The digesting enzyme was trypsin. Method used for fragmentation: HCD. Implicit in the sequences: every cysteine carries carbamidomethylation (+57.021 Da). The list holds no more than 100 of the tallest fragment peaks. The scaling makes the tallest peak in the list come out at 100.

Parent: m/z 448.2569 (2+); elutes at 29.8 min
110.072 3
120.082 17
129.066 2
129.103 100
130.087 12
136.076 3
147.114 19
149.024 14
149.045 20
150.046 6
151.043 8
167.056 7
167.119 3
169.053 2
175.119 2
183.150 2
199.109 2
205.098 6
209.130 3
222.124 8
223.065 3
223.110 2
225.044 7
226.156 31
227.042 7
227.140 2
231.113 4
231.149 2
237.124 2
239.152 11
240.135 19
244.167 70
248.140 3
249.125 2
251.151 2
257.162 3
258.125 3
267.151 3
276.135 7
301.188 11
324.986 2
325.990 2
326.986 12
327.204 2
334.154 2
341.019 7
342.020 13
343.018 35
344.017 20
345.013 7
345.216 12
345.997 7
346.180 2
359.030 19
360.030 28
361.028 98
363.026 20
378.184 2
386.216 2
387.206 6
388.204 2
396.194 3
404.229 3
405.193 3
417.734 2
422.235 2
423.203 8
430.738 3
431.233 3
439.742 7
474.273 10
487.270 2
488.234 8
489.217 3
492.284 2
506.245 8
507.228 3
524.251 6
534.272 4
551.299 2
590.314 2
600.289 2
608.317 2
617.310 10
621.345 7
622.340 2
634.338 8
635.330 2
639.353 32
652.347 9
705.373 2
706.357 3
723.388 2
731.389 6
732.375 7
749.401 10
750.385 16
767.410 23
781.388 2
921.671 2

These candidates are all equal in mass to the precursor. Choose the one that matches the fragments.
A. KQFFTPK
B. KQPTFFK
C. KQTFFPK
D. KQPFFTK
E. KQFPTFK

(A)

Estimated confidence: almost certain
Interpreted peaks:
ion	m/z
y1	147.11
y2	244.17
y3	345.22
y4	492.28
y5	639.35
y6	767.41
b2	257.16
b3	404.23
b4	551.30
b5	652.35
b6	749.40
y1-H2O	129.10
y1-NH3	130.09
y2-H2O	226.16
y2-NH3	227.14
y3-H2O	327.20
y4-H2O	474.27
y5-H2O	621.35
y6-NH3	750.39
b2-H2O	239.15
b2-NH3	240.14
b3-H2O	386.22
b3-NH3	387.21
b4-NH3	534.27
b4-H2O++	267.15
b5-H2O	634.34
b6-H2O	731.39
b6-NH3	732.38
p-NH3++	439.74
int FTP	346.18
int FFT-H2O	378.18
int FFT	396.19
int QFF	423.20
int QFFT	524.25
immonium F	120.08